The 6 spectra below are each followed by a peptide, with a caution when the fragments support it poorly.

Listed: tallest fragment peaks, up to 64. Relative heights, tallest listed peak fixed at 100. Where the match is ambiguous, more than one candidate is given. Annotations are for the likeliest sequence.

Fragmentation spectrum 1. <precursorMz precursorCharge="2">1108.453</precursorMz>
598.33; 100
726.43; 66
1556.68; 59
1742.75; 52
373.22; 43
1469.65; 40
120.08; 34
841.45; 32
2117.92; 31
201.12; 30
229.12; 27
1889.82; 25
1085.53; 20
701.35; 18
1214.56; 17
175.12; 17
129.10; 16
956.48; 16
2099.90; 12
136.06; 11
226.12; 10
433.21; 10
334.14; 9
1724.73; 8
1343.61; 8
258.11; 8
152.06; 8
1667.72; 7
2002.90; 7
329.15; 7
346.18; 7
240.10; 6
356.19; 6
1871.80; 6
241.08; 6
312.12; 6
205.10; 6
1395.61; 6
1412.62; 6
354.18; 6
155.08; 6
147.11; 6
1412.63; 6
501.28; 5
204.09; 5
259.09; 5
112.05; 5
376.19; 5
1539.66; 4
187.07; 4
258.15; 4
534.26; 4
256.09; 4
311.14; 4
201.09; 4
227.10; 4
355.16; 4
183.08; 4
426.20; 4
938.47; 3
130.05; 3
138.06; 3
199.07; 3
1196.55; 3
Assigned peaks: 175.12 y1 +R, 373.22 y3 +PT, 501.28 y4 +Q, 598.33 y5 +P, 726.43 y6 +K, 841.45 y7 +D, 956.48 y8 +D, 1085.53 y9 +E, 1214.56 y10 +E, 1343.61 y11 +E, 229.12 b2 +DL, 376.19 b3 +F, 433.21 b4 +G, 356.19 y3-NH3, 938.47 y8-H2O, 534.26 y9-H2O²⁺, 1196.55 y10-H2O, 1412.63 y12-H3PO4, 1469.65 y13-H3PO4, 1556.68 y14-H3PO4, 1742.75 y16-H3PO4, 1889.82 y17-H3PO4, 2002.90 y18-H3PO4, 201.12 a2, 187.07 internal-GE, 205.10 internal-FG, 226.12 internal-PQ, 241.08 internal-EE-H2O, 259.09 internal-EE, 334.14 internal-FGE, 120.08 Imm-F
Candidate peptides: {"DLFGESGS[Phospho]EEEDDKPQPTR": 0.98}
Protein: RNA polymerase-associated protein LEO1 (A0A913Y195)
Position in protein: 30-48

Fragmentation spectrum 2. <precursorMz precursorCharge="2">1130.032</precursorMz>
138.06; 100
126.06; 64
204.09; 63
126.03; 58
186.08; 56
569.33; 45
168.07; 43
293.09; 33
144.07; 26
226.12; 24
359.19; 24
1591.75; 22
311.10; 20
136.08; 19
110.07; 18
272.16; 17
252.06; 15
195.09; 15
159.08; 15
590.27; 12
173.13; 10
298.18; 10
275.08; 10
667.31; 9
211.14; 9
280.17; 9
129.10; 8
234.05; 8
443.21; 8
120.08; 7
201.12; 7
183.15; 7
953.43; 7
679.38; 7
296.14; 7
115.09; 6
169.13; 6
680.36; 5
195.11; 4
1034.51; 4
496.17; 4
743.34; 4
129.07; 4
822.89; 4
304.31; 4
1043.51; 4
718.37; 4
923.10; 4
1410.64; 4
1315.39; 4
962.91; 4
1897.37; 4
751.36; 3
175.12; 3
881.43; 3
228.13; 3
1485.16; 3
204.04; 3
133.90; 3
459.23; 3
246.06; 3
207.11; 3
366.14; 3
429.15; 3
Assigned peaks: 667.31 y6, 195.09 b2 +GH, 296.14 b3 +T, 443.21 b4 +F, 590.27 b5 +F, 718.37 b6 +K, 1591.75 b14, 159.08 y2-H3PO4, 272.16 y3-H3PO4, 359.19 y4-H3PO4, 569.33 y6-H3PO4, 280.17 internal-PLS-H2O, 298.18 internal-PLS, 110.07 Imm-H, 120.08 Imm-F
Candidate peptides: {"GHTFFKPTMSETVQPLSLS[Phospho]A as its M+1 isotope": 0.80, "GHTFFKPTMSETVQPLS[Phospho]LSA as its M+1 isotope": 0.10}
These differ only in where the modification sits.
Protein: Stabilizer of axonemal microtubules 2-like (A0A913Y2Y3)
Position in protein: 448-467

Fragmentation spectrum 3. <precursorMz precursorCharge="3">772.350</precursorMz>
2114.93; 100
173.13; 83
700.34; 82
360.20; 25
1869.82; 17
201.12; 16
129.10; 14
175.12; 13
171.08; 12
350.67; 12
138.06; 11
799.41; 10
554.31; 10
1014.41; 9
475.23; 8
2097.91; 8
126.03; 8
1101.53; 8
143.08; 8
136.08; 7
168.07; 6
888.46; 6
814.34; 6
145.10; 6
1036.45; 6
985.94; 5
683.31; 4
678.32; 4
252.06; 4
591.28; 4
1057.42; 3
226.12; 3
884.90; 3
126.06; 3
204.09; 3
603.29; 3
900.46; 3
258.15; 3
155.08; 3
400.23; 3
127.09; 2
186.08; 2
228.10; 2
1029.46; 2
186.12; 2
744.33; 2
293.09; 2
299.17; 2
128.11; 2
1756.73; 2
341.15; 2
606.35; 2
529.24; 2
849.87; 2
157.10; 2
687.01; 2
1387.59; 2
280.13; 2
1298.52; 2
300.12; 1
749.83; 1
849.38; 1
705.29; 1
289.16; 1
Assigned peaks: 175.12 y1 +R, 289.16 y2 +N, 360.20 y3 +A, 475.23 y4 +D, 603.29 y5 +Q, 700.34 y6 +P, 350.67 y6²⁺, 799.41 y7 +V, 900.46 y8 +T, 1101.53 y10 +NS, 849.38 y16²⁺, 884.90 y17²⁺ +A, 1869.82 y18 +T, 985.94 y19²⁺ +T, 1029.46 y20²⁺ +S, 2114.93 y21 +G, 201.12 b2 +TV, 258.15 b3 +G, 683.31 y6-NH3, 2097.91 y21-NH3, 173.13 a2, 129.10 internal-VG-CO, 143.08 internal-AA, 157.10 internal-VG, 226.12 internal-PQ, 341.15 internal-PQD
Candidate peptides: {"TVGSTTAAESTADNSTVPQDANR with a sodium ion in place of a proton (+21.982 Da) (unlocalised)": 0.90}

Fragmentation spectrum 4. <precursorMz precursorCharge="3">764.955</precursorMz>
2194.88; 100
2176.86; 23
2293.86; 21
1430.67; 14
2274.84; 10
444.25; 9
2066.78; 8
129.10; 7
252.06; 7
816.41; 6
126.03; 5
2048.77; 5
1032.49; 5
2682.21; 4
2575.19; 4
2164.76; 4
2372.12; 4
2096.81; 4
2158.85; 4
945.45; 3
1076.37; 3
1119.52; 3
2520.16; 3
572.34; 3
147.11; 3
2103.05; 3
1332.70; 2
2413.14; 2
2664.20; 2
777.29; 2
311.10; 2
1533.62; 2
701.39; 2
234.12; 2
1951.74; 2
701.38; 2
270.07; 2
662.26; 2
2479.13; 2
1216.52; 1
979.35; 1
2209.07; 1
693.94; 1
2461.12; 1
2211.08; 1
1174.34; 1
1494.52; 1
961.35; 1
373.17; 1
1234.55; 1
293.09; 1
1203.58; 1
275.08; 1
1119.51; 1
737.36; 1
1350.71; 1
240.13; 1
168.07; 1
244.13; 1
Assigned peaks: none
Candidate peptides: none found

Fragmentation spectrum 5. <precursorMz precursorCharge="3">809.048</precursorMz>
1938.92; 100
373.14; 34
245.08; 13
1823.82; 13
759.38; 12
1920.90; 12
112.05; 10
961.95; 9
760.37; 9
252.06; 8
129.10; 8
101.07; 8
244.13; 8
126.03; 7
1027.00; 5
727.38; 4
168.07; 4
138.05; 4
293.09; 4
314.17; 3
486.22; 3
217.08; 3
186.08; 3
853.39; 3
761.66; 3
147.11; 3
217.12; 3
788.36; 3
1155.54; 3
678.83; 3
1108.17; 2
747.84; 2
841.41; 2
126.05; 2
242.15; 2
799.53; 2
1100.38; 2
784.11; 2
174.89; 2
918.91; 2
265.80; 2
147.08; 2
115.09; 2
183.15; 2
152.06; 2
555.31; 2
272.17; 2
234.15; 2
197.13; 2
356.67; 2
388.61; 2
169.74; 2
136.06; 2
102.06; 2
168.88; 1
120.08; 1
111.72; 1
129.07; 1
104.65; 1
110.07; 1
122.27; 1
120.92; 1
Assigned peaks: 147.11 y1 +K, 234.15 y2 +S, 727.38 y6, 1938.92 y17, 245.08 b2 +DE, 373.14 b3 +Q, 486.22 b4 +I, 129.10 y1-H2O, 217.12 y2-NH3, 1920.90 y17-H2O, 217.08 a2, 242.15 internal-QI, 101.07 Imm-Q, 102.06 Imm-E, 110.07 Imm-H
Candidate peptides: {"DEQIPENNSNDVQTLHLQDSK as its M+1 isotope": 0.75}

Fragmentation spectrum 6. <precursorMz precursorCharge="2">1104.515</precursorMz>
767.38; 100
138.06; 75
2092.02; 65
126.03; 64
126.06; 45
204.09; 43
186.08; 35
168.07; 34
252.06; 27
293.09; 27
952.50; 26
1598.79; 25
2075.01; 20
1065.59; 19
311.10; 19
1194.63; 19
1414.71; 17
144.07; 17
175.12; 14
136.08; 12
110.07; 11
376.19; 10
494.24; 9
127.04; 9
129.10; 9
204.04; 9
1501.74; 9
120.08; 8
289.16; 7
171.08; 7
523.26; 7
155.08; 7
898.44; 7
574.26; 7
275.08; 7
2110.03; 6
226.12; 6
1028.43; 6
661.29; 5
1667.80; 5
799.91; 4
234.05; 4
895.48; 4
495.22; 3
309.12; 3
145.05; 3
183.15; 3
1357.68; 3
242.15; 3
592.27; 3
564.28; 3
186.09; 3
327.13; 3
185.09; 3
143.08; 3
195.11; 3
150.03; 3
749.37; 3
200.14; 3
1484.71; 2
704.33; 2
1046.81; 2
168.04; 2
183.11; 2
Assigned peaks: 175.12 y1 +R, 289.16 y3 +GG, 376.19 y4 +S, 523.26 y5 +F, 767.38 y7 +PF, 895.48 y8 +K, 952.50 y9 +G, 1065.59 y10 +L, 1194.63 y11 +E, 1357.68 y12 +Y, 1414.71 y13 +G, 1501.74 y14 +S, 1598.79 y15 +P, 799.91 y15²⁺, 186.09 b2 +QG, 749.37 y7-H2O, 1484.71 y14-NH3, 1667.80 y16-H3PO4, 327.13 b4-NH3, 120.08 Imm-F, 136.08 Imm-Y
Candidate peptides: {"QGGTVS[Phospho]PSGYELGKPFFSGGR": 0.90, "QGGT[Phospho]VSPSGYELGKPFFSGGR": 0.10}
These differ only in where the modification sits.
Protein: Uncharacterized protein (A0A913WU61)
Position in protein: 192-212

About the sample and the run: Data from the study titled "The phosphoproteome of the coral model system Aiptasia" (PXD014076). Source species: Exaiptasia diaphana. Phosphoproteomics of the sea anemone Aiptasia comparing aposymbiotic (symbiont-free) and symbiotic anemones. Digestion of the proteins employed trypsin. Note that fragments of known charge are reported as if singly charged.